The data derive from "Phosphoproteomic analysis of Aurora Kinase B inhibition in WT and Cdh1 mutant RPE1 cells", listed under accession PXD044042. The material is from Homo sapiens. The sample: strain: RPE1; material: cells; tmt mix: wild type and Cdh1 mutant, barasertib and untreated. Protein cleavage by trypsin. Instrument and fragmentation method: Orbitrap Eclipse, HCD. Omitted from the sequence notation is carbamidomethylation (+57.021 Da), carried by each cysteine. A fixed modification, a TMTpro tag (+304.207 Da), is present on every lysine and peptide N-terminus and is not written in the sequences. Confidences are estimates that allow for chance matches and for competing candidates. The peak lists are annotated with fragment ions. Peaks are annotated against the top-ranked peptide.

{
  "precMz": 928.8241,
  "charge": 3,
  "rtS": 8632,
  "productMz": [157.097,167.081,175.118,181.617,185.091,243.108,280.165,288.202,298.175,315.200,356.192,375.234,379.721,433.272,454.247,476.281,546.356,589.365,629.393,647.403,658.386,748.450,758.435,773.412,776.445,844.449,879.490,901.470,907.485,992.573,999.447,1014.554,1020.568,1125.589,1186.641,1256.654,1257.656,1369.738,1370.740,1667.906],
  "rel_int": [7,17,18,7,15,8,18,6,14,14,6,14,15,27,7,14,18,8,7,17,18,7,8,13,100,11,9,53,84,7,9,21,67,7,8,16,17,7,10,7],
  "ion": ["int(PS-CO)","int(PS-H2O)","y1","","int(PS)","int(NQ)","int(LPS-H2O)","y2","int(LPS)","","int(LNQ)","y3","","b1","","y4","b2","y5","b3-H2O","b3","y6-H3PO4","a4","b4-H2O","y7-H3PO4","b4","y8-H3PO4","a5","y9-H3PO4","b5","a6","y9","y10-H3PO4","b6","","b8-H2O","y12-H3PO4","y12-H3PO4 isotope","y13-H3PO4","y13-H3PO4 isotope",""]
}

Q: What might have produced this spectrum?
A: QLTEMLPSILNQLGADS(ph)LTSLR (prob. 99%)

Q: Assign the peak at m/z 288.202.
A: That's y2 at m/z 288.202, in other words the last 2 residues (LR), charge 1+.